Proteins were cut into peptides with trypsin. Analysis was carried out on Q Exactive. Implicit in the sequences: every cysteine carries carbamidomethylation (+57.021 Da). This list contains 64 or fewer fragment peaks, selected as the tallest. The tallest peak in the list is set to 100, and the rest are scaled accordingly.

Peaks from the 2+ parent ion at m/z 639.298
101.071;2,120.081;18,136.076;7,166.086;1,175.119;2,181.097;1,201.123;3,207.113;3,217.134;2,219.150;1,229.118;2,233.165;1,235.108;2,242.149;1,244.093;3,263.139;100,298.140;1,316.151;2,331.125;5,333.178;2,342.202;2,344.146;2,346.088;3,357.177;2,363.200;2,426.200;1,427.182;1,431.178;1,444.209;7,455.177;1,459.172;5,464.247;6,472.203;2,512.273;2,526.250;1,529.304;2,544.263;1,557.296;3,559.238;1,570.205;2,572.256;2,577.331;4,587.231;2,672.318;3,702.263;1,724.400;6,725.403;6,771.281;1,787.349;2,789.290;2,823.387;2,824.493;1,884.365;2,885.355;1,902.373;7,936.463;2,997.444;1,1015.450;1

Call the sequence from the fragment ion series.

The precursor has m/z 639.298 and charge 2+, which gives a neutral mass of 1276.581 Da.

The b ions, taken from the N-terminus, build up from a proton (1.007):
b2 201.123: +200.116 = a gap that could be L/I + S, or T + V
b3 316.151: +115.028 = D
b4 444.209: +128.058 = Q
b5 557.296: +113.087 = L/I
b6 672.318: +115.022 = D
b7 787.349: +115.031 = D
b8 902.373: +115.024 = D
b9 1015.450: +113.077 = L/I
Delta (MH+ - H2O - last b): 244.13 = a gap that could be F + P, or L/I + M

Result: [200.116 Da]DQLDDDL[244.13 Da], incomplete where a mass is shown. L stands for leucine or isoleucine, which have the same mass.

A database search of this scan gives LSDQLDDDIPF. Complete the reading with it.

LS weighs 200.116, for the gap of 200.116.
PF weighs 244.121, for the gap of 244.13.
Calculated mass 1276.582 Da; observed 1276.581 Da.

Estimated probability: 0.99
Annotated peaks: y1 +F 166.086; y2 +P 263.139; b2 +LS 201.123; b3 +D 316.151; b4 +Q 444.209; b5 +L 557.296; b6 +D 672.318; b7 +D 787.349; b8 +D 902.373; b9 +I 1015.450; b3-H2O 298.140; b4-H2O 426.200; b4-NH3 427.182; b8-H2O 884.365; b8-NH3 885.355; b9-H2O 997.444; internal LD 229.118; internal QL 242.149; internal DQ 244.093; internal SDQ 331.125; internal LDD 344.146; internal DDD 346.088; internal DQL 357.177; internal LDDD 459.172; internal DQLD 472.203; Imm-Q 101.071; Imm-F 120.081
Probable co-eluting peptide: YATGYSTPTFVFLTSTR, 3+, precursor 637.99. Ions: y1 175.119; b2 235.108; y3 363.200; y4 464.247; y5 577.331; y6 724.400